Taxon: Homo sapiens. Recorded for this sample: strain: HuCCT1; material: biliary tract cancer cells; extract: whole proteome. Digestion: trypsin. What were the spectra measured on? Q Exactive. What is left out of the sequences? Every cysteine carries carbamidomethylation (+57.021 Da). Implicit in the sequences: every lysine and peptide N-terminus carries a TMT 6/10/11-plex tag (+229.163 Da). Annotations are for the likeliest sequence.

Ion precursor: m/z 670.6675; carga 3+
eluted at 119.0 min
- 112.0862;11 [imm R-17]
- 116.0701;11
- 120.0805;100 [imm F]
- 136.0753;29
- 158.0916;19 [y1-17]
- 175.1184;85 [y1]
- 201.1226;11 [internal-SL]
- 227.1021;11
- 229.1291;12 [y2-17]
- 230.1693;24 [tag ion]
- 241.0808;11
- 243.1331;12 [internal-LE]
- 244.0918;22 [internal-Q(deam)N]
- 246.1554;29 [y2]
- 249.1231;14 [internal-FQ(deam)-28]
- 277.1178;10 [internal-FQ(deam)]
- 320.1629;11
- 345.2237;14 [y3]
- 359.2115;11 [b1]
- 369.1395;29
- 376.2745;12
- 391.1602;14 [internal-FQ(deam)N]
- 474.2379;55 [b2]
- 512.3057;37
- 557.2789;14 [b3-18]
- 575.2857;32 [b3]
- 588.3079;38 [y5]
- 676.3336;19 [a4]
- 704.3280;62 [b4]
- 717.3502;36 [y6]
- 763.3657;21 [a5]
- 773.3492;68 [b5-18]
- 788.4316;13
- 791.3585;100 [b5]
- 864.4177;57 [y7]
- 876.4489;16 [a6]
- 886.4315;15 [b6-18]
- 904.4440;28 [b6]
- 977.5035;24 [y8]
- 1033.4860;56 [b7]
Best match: EDTESLEIFQ(deam)NEVAR
Certainty: almost certain
PTMs: deamidation on Q10 | Calculated mass: 2008.9792 Da | Species: Homo sapiens